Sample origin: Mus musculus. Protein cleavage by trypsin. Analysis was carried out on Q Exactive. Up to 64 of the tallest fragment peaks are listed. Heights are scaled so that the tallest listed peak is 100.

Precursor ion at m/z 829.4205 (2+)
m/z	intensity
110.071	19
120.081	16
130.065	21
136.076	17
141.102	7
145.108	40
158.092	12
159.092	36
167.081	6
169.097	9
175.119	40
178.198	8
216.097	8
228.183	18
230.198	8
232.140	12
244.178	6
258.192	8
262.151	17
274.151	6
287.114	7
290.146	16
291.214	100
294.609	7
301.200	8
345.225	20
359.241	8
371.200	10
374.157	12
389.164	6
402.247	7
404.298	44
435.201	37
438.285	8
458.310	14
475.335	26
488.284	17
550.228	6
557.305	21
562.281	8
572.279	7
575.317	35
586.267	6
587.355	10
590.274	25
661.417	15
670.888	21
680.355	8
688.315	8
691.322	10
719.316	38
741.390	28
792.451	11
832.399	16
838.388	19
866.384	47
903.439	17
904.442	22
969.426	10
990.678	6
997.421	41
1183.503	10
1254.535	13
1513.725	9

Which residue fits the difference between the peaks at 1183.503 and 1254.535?
Measured gap 71.032 versus residue mass 71.037: a match to alanine (A).

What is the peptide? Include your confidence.
(ac)-C(cam)DK(itraq4)EFMWALK(itraq4) [high]

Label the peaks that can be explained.
291.214 [y1], 404.298 [y2], 475.335 [y3], 661.417 [y4], 792.451 [y5], 670.888 [y8^2+], 590.274 [b3], 719.316 [b4], 866.384 [b5], 997.421 [b6], 1183.503 [b7], 1254.535 [b8], 458.310 [y3-NH3], 562.281 [a3], 691.322 [a4], 838.388 [a5], 969.426 [a6], 389.164 [int. MWA], 402.247 [int. K(itraq4)E], 680.355 [int. K(itraq4)EFM], 120.081 [imm(F)], 159.092 [imm(W)], 145.108 [intact tag]

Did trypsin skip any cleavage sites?
1, located after K3.

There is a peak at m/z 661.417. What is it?
Peak m/z 661.417 -> y4: the last 4 residues (WALK), charge 1+.

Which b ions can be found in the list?
b3, b4, b5, b6, b7 and b8.

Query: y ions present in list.
y1, y2, y3, y4, y5 and y8.